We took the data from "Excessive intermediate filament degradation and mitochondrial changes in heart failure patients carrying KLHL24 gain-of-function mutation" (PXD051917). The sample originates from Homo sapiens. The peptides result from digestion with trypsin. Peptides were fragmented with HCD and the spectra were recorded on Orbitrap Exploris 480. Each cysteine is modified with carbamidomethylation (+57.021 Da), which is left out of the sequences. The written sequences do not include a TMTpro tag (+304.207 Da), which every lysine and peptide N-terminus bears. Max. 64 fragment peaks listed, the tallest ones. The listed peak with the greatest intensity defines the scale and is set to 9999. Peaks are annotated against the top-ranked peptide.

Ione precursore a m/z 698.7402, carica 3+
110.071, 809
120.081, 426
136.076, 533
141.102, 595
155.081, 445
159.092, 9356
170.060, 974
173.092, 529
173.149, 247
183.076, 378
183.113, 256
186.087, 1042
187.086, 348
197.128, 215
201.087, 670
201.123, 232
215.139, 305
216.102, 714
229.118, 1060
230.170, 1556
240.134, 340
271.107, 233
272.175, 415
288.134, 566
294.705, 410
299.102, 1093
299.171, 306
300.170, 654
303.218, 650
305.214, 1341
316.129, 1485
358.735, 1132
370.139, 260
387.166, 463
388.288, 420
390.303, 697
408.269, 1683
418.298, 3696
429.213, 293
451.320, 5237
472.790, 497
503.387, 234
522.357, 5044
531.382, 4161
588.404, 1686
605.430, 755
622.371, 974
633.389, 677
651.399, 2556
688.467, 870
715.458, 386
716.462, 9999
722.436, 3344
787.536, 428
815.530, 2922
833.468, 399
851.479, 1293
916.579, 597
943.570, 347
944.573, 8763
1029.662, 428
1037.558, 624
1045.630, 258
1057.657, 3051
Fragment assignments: {"451.320": "y1 +K", "522.357": "y2 +A", "651.399": "y3 +E", "722.436": "y4 +A", "851.479": "y5 +E", "1037.558": "y6 +W", "418.298": "b1 +L", "531.382": "b2 +I", "588.404": "b3 +G", "716.462": "b4 +Q", "815.530": "b5 +V", "944.573": "b6 +E", "1057.657": "b7 +I", "633.389": "y3-H2O", "833.468": "y5-H2O", "390.303": "a1", "503.387": "a2", "688.467": "a4", "787.536": "a5", "916.579": "a6", "1029.662": "a7", "173.092": "int. EA-CO", "183.076": "int. EA-H2O", "186.087": "int. GQ", "201.087": "int. EA", "201.123": "int. VE-CO", "229.118": "int. VE", "272.175": "int. IW-CO", "288.134": "int. WE-CO", "299.171": "int. IGQ", "300.170": "int. IW", "316.129": "int. WE", "387.166": "int. WEA", "429.213": "int. EIW", "159.092": "imm. W", "305.214": "tag ion"}
Sequences that fit: {"LIGQVEIWEAEAK": "high, 99%"}
Theoretical neutral mass: 2093.2018 Da | Explained intensity: 82% | Bonds covered: 12 of 12 | Protein: Nesprin-2 (SYNE2, Q8WXH0) | Residues: 742-754 | Protein's organism: Homo sapiens | Measured neutral mass: 2093.199 Da | Residues whose order the peaks leave open: none